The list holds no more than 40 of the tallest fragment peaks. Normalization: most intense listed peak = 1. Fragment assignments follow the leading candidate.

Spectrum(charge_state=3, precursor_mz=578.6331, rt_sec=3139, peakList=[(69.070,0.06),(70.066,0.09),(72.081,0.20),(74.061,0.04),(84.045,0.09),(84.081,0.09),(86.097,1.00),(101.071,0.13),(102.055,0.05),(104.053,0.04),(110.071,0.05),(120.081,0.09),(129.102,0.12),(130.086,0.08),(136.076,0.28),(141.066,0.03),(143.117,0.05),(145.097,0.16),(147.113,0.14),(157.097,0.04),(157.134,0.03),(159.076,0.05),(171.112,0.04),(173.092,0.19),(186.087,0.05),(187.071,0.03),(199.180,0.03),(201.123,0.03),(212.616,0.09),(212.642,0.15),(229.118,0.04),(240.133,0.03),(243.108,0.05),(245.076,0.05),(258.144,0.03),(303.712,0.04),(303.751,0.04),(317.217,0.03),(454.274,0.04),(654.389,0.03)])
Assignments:
- Imm-V, 72.081
- y1(2+), 74.061
- Imm-E-H2O, 84.045
- Imm-K-NH3, 84.081
- Imm-L/I, 86.097
- Imm-Q, 101.071
- Imm-E, 102.055
- Imm-H, 110.071
- Imm-F, 120.081
- y1-H2O, 129.102
- y1-NH3, 130.086
- Imm-Y, 136.076
- a2, 143.117
- int AT-CO, 145.097
- y1, 147.113
- int GV, 157.097
- b2, 171.112
- int AT, 173.092
- int GQ, 186.087
- int TV, 201.123
- int VE, 229.118
- int GQG, 243.108
- y3, 317.217
- y4, 454.274
- y6, 654.389
Peptide: IGQGVEFDYATVHAVK
Estimated probability: 0.90
Not ruled out: none found
Precursor mass error: -0.6 ppm | Backbone bonds with an ion: 5 of 15 | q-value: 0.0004 | Organism: Fructobacillus tropaeoli

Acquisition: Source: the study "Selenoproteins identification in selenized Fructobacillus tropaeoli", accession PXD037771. Sample organism: Fructobacillus tropaeoli. Protease used: trypsin. Instrument: Q Exactive HF (fragmentation by HCD).